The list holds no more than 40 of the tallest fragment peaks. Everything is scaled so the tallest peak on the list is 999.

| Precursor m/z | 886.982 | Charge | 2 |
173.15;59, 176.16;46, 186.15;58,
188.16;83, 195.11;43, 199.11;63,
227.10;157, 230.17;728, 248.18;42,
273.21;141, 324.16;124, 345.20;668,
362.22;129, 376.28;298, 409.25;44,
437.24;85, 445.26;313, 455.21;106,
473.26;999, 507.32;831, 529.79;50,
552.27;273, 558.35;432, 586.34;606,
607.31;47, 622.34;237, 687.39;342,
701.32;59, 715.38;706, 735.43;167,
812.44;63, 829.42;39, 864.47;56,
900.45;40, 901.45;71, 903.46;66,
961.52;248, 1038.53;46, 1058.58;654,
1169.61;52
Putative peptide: (tmt)-DQLEPPEIDMK(tmt) (almost certain)
Mods: a TMT 6/10/11-plex tag on the N-terminus and a TMT 6/10/11-plex tag on K11
Formula: C72[13C]8H131N15[15N]2O25S
Calculated mass: 1771.9432 Da
Cleavages seen: 10 of 10
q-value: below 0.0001
Taxon: Mus musculus
Stretches of unproven order: none
Annotated peaks:
  376.28 y_1 +K(tmt)
  507.32 y_2 +M
  622.34 y_3 +D
  735.43 y_4 +I
  864.47 y_5 +E
  961.52 y_6 +P
  1058.58 y_7 +P
  529.79 y_7²⁺
  345.20 b_1 +(tmt)-D
  473.26 b_2 +Q
  586.34 b_3 +L
  715.38 b_4 +E
  812.44 b_5 +P
  1038.53 b_7 +PE
  1169.61 y_8-H2O
  445.26 a_2
  558.35 a_3
  687.39 a_4
  195.11 PP internal
  199.11 EP-CO internal
  227.10 EP internal
  324.16 EPP internal
  437.24 LEPP internal
  455.21 PEID internal
  552.27 PPEID internal
  230.17 cleaved tag

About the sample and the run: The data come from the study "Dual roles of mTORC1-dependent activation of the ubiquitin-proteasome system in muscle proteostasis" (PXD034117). Sample organism: Mus musculus. Proteins were subjected to digestion with trypsin. MS instrument: Q Exactive HF.